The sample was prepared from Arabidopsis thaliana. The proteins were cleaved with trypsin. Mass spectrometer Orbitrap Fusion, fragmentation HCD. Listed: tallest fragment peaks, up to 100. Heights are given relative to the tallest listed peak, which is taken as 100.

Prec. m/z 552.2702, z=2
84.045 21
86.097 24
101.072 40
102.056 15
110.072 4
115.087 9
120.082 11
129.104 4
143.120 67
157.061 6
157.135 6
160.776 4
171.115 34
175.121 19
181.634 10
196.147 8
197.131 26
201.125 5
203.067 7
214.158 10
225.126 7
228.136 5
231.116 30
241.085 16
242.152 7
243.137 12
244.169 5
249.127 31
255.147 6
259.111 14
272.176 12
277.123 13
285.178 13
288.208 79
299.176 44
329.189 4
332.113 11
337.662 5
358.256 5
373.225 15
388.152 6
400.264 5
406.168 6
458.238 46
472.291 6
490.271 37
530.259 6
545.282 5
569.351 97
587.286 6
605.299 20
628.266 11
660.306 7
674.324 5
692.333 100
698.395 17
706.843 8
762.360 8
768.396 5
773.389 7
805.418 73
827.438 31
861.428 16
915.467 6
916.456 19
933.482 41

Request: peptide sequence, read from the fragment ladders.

The 2+ precursor at m/z 552.2702 corresponds to a neutral mass of 1102.526 Da.

The y ladder begins at 19.018 (water plus a proton) and is read from the C-terminus:
y1 175.121: +156.103 = R
y2 272.176: +97.055 = P
y3 373.225: +101.049 = T
y4 472.291: +99.066 = V
y5 569.351: +97.060 = P
y6 698.395: +129.044 = E
y7 827.438: +129.043 = E
From the last y ion up to MH+: 276.10 = a gap that could be E + F, or E + M(+15.99)

Series: b; read from: N-terminus; start: a proton (1.007):
b2 277.123: +276.116 = a gap that could be E + F
b3 406.168: +129.045 = E

Putting the steps together: <276.116>EEPVTPR. This is not a full sequence.

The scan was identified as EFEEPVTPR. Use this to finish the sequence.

- EF: calculated 276.111, observed 276.116
The whole peptide comes to 1102.529 Da, against 1102.526 measured.

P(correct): 0.99
Ion assignments: y5 (569.351); a2 (249.127); y7 (827.438); E-H2O immonium (84.045); y1 (175.121); y6 (698.395); a1 (102.056); y3 (373.225); b2-H2O (259.111); y5++ (285.178); b2 (277.123); y2 (272.176); F immonium (120.082); b3 (406.168); y2-NH3 (255.147); y4 (472.291); b3-H2O (388.152); y4-NH3++ (228.136)